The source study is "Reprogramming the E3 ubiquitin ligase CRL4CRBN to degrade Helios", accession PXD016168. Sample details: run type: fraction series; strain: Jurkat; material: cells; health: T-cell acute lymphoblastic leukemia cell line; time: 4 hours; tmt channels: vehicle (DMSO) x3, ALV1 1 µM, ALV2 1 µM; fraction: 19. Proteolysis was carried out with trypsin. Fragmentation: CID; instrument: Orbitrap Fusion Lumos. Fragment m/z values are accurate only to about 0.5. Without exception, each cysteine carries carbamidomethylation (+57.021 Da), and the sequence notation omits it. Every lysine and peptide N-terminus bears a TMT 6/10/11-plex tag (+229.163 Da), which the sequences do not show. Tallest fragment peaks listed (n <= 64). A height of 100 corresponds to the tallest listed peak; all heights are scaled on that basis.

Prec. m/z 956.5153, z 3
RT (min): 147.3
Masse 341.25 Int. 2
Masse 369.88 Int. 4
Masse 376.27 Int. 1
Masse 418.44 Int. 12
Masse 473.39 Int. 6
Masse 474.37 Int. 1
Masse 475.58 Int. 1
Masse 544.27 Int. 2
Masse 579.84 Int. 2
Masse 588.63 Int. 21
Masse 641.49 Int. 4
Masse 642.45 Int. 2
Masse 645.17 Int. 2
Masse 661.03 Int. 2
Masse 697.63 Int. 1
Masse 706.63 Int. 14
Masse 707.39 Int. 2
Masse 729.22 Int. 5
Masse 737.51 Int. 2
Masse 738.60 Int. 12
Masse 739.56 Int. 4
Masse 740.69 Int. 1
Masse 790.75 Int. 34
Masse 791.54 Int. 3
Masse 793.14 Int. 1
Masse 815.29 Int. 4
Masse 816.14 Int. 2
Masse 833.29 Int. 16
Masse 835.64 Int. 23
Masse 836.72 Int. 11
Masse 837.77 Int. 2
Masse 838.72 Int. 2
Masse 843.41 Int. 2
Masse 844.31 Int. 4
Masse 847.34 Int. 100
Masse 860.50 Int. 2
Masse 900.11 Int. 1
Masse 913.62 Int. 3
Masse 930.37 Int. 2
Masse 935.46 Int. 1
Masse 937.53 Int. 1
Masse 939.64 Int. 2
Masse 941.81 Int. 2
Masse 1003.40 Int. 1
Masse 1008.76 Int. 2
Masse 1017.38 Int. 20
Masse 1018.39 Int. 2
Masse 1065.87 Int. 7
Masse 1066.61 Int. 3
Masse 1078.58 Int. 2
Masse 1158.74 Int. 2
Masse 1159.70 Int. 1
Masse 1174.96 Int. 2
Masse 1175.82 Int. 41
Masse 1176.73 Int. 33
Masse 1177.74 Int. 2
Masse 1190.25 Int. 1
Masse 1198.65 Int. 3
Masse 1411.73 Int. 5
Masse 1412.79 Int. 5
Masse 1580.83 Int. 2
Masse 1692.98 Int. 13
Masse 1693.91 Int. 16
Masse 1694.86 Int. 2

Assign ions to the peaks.
y2 473.39, y4 641.49, y5 738.60, y6 835.64, y6(2+) 418.44, y9 1175.82, y9(2+) 588.63, y12(2+) 729.22, b4 737.51, b10 1411.73, b10(2+) 706.63, b12(2+) 790.75, b13 1692.98, b13(2+) 847.34, b16(2+) 1017.38, b17(2+) 1065.87, y2 M+1 474.37, y4 M+1 642.45, y5 M+1 739.56, y6 M+1 836.72, y9 M+1 1176.73, b10 M+1 1412.79, b13 M+1 1693.91

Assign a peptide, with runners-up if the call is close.
AHWLSIEGCQPAIPENPPPAPK
Conf.: very high
Other possibilities: none

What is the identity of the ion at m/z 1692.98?
The ion at m/z 1692.98 is b13, corresponding to the first 13 residues (AHWLSIEGCQPAI), charge 1+.

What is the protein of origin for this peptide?
Transcription initiation factor TFIID subunit 6 (TAF6, P49848), residues 133 to 154.

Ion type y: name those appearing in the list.
y2, y4, y5, y6, y9 and y12.